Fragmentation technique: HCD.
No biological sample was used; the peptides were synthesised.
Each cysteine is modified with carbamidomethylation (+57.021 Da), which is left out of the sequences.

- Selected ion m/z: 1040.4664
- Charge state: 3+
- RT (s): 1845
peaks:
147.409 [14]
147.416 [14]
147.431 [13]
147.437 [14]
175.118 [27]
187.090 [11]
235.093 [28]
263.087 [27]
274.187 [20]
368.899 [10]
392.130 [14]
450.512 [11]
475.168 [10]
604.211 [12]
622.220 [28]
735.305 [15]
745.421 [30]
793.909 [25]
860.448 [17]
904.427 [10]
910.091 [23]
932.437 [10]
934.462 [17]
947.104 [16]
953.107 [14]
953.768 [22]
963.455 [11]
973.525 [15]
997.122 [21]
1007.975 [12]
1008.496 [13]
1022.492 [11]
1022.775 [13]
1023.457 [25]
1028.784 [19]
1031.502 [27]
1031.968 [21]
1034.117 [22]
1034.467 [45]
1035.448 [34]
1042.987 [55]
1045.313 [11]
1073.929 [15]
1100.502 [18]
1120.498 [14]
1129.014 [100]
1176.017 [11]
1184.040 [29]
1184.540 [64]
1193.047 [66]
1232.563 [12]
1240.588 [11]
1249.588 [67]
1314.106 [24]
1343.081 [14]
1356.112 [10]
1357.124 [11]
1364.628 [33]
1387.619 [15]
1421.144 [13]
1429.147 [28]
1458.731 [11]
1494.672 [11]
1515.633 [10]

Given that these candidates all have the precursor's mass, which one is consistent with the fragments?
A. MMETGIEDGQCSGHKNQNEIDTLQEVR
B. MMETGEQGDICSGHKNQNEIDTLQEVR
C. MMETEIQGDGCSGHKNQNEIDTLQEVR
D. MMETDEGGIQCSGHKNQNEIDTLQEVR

C = MMETEIQGDGCSGHKNQNEIDTLQEVR.

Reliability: high
Ion assignments: 175.118 = y1, 235.093 = a2, 263.087 = b2, 274.187 = y2, 392.130 = b3, 475.168 = b4-H2O, 604.211 = b5-H2O, 622.220 = b5, 735.305 = b6, 745.421 = y6, 793.909 = y13(2+), 860.448 = y7, 910.091 = y24(3+), 934.462 = y16(2+), 953.107 = y25(3+), 973.525 = y8, 1034.467 = p-H2O(3+), 1042.987 = y18(2+), 1073.929 = b19(2+), 1100.502 = y19(2+), 1120.498 = y20-NH3(2+), 1129.014 = y20(2+), 1184.040 = y21-H2O(2+), 1184.540 = y21-NH3(2+), 1193.047 = y21(2+), 1240.588 = y22-H2O(2+), 1249.588 = y22(2+), 1314.106 = y23(2+), 1356.112 = y24-NH3(2+), 1364.628 = y24(2+), 1429.147 = y25(2+), 1458.731 = y12, 1494.672 = y26(2+)